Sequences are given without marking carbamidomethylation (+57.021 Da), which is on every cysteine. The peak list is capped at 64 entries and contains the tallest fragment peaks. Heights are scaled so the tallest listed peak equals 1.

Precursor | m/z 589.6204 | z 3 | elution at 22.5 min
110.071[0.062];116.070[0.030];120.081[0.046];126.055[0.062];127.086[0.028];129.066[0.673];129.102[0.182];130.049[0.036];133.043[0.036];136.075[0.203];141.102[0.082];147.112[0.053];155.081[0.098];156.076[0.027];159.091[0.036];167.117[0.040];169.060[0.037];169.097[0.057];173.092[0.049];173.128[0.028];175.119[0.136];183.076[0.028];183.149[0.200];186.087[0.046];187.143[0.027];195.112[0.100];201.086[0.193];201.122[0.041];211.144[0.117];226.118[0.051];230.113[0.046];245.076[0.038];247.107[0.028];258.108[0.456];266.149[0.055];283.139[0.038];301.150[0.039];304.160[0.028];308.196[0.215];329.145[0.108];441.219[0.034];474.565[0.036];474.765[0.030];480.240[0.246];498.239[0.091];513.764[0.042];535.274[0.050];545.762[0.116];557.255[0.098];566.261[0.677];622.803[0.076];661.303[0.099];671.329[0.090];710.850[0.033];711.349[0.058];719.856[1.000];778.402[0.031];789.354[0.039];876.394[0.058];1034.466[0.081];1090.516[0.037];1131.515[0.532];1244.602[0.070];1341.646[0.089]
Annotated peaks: y1 +R = 175.119 | y2 +E = 304.160 | y3 +H = 441.219 | y4 +G = 498.239 | y5 +Y = 661.303 | y7 +SQ = 876.394 | y9 +GT = 1034.466 | y10 +P = 1131.515 | y10(2+) = 566.261 | y11 +L = 1244.602 | y11(2+) = 622.803 | y12 +P = 1341.646 | y12(2+) = 671.329 | y13(2+) +P = 719.856 | b2 +GA = 129.066 | b3 +E = 258.108 | b4 +A = 329.145 | y10-H2O(2+) = 557.255 | y13-H2O(2+) = 710.850 | y13-NH3(2+) = 711.349 | a3 = 230.113 | a4 = 301.150 | int PG-CO = 127.086 | int AP-CO = 141.102 | int PG = 155.081 | int PP-CO = 167.117 | int AP = 169.097 | int AE-CO = 173.092 | int AE-H2O = 183.076 | int PL-CO = 183.149 | int PP = 195.112 | int AE = 201.086 | int PL = 211.144 | int APP = 266.149 | int PPL = 308.196 | Imm-H = 110.071 | Imm-Y = 136.075
Putative IDs:
1) GAEAPPLPGTSQYGHER (almost certain)
PTMs: none
Calculated mass: 1765.8384 Da
Backbone bonds with an ion: 13 of 16
Protein: CMRF35-like molecule 9 (CD300LG, Q6UXG3)
Location: 178-194
Protein's organism: Homo sapiens
Measured neutral mass: 1765.839 Da
Order not shown by the fragments: G1-A2, G9-T10, S11-Q12

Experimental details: The specimen is from Homo sapiens. Recorded for this sample: material: urine; clinical group: healthy; extract: protein fraction (ultrafiltration retentate, digested); fraction: fraction 6; method: LC-MS/MS, Q Exactive. Fragmented by HCD.